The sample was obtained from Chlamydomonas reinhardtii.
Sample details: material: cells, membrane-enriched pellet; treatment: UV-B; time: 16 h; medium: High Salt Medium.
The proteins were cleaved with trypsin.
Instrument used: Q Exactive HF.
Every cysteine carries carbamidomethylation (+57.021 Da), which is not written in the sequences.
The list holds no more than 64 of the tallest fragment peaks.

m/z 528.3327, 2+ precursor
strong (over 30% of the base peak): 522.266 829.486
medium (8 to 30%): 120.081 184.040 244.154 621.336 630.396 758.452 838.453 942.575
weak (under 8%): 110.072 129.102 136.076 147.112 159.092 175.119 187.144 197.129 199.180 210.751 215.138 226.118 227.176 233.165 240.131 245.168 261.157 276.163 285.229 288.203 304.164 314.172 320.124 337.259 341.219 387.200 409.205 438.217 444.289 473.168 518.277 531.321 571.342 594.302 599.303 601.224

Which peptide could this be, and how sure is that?
ILAGAVSGVLR
Estimated probability: 99%

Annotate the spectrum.
  175.119 y1
  199.180 a2
  227.176 b2
  288.203 y2
  444.289 y4
  531.321 y5
  630.396 y6
  758.452 y8
  829.486 y9
  942.575 y10

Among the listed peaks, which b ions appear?
b2.